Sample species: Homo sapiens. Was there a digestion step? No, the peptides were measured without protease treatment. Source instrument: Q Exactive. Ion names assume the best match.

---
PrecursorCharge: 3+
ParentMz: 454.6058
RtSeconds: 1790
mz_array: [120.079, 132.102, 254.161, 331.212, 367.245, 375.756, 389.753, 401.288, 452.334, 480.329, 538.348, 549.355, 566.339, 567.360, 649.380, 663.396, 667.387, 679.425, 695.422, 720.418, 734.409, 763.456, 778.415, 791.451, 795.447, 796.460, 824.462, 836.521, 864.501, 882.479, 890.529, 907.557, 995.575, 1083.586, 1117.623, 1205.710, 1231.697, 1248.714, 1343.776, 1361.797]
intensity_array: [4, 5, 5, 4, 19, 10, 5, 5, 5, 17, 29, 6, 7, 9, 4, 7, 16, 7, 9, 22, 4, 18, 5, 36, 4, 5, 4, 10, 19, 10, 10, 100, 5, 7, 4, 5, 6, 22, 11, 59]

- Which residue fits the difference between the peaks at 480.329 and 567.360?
  The gap comes to 87.031. The residue that fits is serine (S), residue mass 87.032.

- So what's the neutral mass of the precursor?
  Neutral mass: 1360.796 Da; formula: (m/z − 1.00728) × 3.

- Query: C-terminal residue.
  L/I, that is, leucine or isoleucine.

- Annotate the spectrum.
  y1 = 132.102, y3 = 401.288, y4 = 538.348, y5 = 667.387, y6 = 795.447, y7 = 882.479, y10 = 1205.710, b2 = 254.161, b3 = 367.245, b4 = 480.329, b5 = 567.360, b6 = 695.422, b7 = 824.462, b9 = 1117.623, y5-H2O = 649.380, y6-NH3 = 778.415, b5-H2O = 549.355, a4 = 452.334, prec = 1361.797

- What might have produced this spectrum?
  RPILSQEHRLL [very high, 99%]

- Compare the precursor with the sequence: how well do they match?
  The computed m/z is 454.6052; the error is therefore +1.2 ppm.